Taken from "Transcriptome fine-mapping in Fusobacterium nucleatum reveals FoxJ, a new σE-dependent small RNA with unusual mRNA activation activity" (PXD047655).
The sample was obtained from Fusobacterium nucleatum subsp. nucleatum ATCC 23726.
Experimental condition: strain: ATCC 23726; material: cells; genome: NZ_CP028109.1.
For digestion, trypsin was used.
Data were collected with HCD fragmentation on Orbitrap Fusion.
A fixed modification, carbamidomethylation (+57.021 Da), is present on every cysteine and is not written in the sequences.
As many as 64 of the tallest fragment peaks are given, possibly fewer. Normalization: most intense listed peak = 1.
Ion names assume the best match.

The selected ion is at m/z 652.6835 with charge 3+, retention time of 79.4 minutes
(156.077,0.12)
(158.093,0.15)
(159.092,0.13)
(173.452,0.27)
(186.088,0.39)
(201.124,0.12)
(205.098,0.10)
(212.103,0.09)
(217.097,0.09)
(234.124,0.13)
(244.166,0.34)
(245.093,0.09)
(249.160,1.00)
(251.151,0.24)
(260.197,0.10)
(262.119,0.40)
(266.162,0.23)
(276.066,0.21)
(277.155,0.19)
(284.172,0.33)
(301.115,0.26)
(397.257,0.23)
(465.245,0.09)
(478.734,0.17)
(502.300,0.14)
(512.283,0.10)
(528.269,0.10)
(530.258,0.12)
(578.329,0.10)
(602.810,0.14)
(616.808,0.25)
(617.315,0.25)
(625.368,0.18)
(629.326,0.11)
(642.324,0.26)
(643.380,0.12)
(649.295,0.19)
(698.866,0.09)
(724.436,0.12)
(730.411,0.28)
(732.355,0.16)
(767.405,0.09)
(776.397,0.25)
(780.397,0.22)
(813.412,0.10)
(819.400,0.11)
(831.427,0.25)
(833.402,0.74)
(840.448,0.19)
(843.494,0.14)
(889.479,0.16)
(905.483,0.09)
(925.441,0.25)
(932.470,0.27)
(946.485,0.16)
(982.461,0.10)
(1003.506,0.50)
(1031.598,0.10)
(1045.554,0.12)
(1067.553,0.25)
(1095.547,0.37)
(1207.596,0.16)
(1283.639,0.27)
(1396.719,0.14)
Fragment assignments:
y2: 284.172
y3: 397.257
y4: 512.283
y5: 625.368
y6: 724.436
y9: 1031.598
y14++: 840.448
b2: 277.155
b7: 925.441
b8: 982.461
b9: 1095.547
b10++: 616.808
b13++: 780.397
y2-H2O: 266.162
a2: 249.160
a9: 1067.553
int. HVID: 465.245
b10++ M+1: 617.315
Proposed peptide: YIFTERN(deam)GIHVIDLHK
Probability correct: 95%
Not ruled out: -
Modifications: deamidation on N7
Elemental formula: C90H138N24O25
Mass error: +1.1 ppm
Explained intensity: 34%
Bonds covered: 9 of 15
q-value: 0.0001
Protein: Small ribosomal subunit protein uS2 (rpsB, Q8RIH7)
Residues: 30-45
Taxon: Fusobacterium nucleatum
Order not fixed by the main ion series: Y1-I2, F3-N7, H15-K16